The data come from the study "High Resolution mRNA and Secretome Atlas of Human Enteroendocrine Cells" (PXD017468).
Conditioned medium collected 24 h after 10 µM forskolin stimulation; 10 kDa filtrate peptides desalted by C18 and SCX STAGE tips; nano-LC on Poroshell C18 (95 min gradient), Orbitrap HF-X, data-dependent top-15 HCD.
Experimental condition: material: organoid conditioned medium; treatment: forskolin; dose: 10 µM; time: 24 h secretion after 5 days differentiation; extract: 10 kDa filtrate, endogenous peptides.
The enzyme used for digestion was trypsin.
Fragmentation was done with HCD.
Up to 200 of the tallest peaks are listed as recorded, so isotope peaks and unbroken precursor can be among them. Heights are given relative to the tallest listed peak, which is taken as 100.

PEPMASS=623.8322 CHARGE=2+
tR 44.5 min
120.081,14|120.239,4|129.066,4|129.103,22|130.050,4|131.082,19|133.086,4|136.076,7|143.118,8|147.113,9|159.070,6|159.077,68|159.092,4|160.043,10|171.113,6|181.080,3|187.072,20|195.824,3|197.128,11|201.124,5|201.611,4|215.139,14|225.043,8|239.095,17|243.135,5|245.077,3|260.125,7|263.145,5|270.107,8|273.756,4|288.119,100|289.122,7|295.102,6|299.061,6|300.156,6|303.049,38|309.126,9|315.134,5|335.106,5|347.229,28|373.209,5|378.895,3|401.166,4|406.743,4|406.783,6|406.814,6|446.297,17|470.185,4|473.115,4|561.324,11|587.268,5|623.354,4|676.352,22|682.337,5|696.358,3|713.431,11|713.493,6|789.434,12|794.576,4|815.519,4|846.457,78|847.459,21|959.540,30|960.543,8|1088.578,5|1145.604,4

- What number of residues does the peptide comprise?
  Peptide length = 12 residues.

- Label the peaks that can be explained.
  * 147.113 = y1 +K
* 347.229 = y3 +SL
* 446.297 = y4 +V
* 561.324 = y5 +D
* 676.352 = y6 +D
* 789.434 = y7 +L
* 846.457 = y8 +G
* 959.540 = y9 +I
* 1088.578 = y10 +E
* 1145.604 = y11 +G
* 159.077 = b2 +TG
* 288.119 = b3 +E
* 129.103 = y1-H2O
* 270.107 = b3-H2O
* 131.082 = a2
* 260.125 = a3
* 143.118 = int. IG-CO
* 171.113 = int. IG
* 187.072 = int. GE
* 201.124 = int. SL
* 215.139 = int. EI-CO
* 243.135 = int. EI
* 300.156 = int. GEI
* 401.166 = int. GLDD
* 289.122 = b3 iso1
* 847.459 = y8 iso1
* 960.543 = y9 iso1

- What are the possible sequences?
  TGEIGLDDVSLK (confidence 99%)

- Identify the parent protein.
  Nephronectin (NPNT, Q6UXI9), residues 546 to 557.